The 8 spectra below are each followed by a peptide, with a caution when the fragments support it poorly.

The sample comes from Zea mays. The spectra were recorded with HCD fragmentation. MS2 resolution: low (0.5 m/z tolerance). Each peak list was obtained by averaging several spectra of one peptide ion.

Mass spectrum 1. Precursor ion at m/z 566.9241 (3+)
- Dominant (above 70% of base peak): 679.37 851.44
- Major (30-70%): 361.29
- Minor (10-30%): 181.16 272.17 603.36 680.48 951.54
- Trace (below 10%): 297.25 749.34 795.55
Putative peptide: HATSHSQVGDFGADNR 60%; else other 40%
Assignments: a2 181.16 | y2-NH3 272.17 | b6-H2O 603.36 | y6 679.37 | y6 iso1 680.48 | b7 749.34 | y8 851.44

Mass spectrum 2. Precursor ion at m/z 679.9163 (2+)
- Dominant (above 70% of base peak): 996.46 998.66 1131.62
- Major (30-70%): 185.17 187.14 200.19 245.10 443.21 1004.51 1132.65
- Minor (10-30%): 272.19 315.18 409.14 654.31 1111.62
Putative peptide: KVQSLSILEITK 90%
Modifications: none | Molecular formula: C61H111N15O19 | Matched intensity: 48% | Residues whose order the peaks leave open: K1-V2, Q3-S4, L5-E9, T11-K12
Assignments: a2 200.19 | b4 443.21 | b9 998.66 | b10 1111.62 | y10 1131.62 | y10 iso1 1132.65

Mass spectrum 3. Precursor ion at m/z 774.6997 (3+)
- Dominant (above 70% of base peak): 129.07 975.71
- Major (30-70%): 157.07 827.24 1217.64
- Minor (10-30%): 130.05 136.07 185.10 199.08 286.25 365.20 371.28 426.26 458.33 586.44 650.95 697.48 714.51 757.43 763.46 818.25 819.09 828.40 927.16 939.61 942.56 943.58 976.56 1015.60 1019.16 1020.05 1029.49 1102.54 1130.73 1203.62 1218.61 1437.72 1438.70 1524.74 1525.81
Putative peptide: GVESPSIQSGYSTSDIQQSSHK 99%
Modifications: none | Molecular formula: C96H152N28O39 | Matched intensity: 70% | Residues whose order the peaks leave open: G1-V2, S6-I7, G10-Y11, S14-I16, S20-K22
Assignments: a2 or y1-H2O 129.07 | imm. Y 136.07 | b2 157.07 | b3 286.25 | y3 371.28 | y4 458.33 | y5 586.44 | y18^3 650.95 | y6-NH3 697.48 | y6 714.51 | y15^2 827.24 | y17^2 927.16 | y8 or b10 942.56 | y18^2 975.71 | y19^2 1019.16 | y9 1029.49 | y10 1130.73 | y11 1217.64 | y11 iso1 1218.61 | y13 1437.72 | y13 iso1 1438.70 | y14 1524.74 | y14 iso1 1525.81

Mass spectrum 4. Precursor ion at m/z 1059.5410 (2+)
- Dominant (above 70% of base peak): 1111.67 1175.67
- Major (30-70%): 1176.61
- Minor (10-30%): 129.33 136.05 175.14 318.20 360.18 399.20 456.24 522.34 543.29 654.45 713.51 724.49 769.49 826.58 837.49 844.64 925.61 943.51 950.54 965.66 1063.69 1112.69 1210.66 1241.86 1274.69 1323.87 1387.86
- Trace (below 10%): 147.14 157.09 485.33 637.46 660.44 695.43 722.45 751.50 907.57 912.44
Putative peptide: GGSSGAGSGLLVPLQLSDDLM[Oxidation]K 90%
Modifications: oxidation on M21 | Molecular formula: C89H152N24O33S | Matched intensity: 56% | Residues whose order the peaks leave open: G1-L10, P13-L14, D19-M21
Assignments: y1-H2O 129.33 | y1 147.14 | a5 318.20 | b6-H2O 399.20 | b7-H2O 456.24 | y4 522.34 | b8-H2O 543.29 | y5 637.46 | b10-H2O 713.51 | y6 724.49 | b11-H2O 826.58 | y7 837.49 | b11 844.64 | b12-H2O 925.61 | b12 943.51 | y8 965.66 | y10 1175.67 | y10 iso1 1176.61 | y11 1274.69 | y12 1387.86

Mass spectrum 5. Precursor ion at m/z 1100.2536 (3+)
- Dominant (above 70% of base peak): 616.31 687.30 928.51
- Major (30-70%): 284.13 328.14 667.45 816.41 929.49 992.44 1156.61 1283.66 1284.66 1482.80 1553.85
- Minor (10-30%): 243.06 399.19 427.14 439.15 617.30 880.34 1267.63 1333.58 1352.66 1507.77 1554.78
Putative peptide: KM[Oxidation]YPEVDLIGGNVVTIAQAQNLIQAGVDGLR 90%
Modifications: oxidation on M2 | Molecular formula: C144H240N40O46S | Matched intensity: 75% | Residues whose order the peaks leave open: K1-Y3, P4-L8, I9-N12, V13-I16, Q18-A19, Q20-L22, I23-Q24, G26-R31
Assignments: y3-NH3 328.14 | y8-H2O^2 399.19 | b3 439.15 | y6 616.31 | y6 iso1 617.30 | b12^2 667.45 | y7 687.30 | y9 928.51 | y9 iso1 929.49 | b8 992.44 | y12 1283.66 | y12 iso1 1284.66 | b12 1333.58 | y14 1482.80 | y15 1553.85 | y15 iso1 1554.78

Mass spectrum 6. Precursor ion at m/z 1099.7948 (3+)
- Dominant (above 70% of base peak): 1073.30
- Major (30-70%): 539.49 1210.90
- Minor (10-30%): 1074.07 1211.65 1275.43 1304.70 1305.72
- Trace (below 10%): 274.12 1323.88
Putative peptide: GFSGDNGNEFQGGYGGGGYGDGAVTGGSEGERER 60%; else other 40%
Assignments: b3-H2O 274.12 | y10^2 539.49 | y23^2 1073.30 | y25^2 1210.90 | y26^2 1275.43 | y13 1304.70 | y13 iso1 1305.72 | y27-NH3^2 1323.88

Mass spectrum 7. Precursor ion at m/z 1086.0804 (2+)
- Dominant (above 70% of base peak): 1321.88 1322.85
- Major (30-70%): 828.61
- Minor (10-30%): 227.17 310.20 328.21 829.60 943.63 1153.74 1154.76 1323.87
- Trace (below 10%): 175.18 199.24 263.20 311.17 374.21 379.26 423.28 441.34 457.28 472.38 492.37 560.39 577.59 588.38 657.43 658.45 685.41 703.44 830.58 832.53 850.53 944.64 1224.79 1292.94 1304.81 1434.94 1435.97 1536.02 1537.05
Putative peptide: FDFPETLPAPIN[Deamidated]GIWAILR 99%
Modifications: deamidation on N12 | Molecular formula: C105H155N23O27 | Matched intensity: 74% | From protein: 15-cis-phytoene desaturase, chloroplastic/chromoplastic (PDS1, P49086) | Residues whose order the peaks leave open: F1-D2, F3-E5, P10-I11, G13-I14, A16-L18
Assignments: y1 175.18 | b2 263.20 | y4 472.38 | y10^2 577.59 | y5 658.45 | y7 828.61 | y7 iso1 829.60 | b7-H2O 832.53 | b7 850.53 | y8 943.63 | y8 iso1 944.64 | y10 1153.74 | y10 iso1 1154.76 | y11 1224.79 | y12-NH3 1304.81 | y12 1321.88 | y12 iso1 1322.85 | y13 1434.94 | y13 iso1 1435.97 | y14 1536.02 | y14 iso1 1537.05

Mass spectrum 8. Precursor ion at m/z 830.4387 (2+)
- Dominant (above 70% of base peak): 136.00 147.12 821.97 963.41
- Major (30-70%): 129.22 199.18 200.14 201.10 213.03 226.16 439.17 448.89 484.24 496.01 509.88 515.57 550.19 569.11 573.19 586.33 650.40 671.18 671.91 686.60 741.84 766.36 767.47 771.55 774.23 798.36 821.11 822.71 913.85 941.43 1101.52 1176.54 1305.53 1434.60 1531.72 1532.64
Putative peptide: KPEENVETFQGLIR 99%
Modifications: none | Molecular formula: C73H118N20O24 | Matched intensity: 28% | Residues whose order the peaks leave open: N5-V6, E7-F9, Q10-R14
Assignments: b2 226.16 | b4 484.24 | y5 586.33 | y13^2 766.36 | precursor-H2O^2 821.11 | y8 963.41 | y10 1176.54 | y11 1305.53 | y12 1434.60 | y13 1531.72 | y13 iso1 1532.64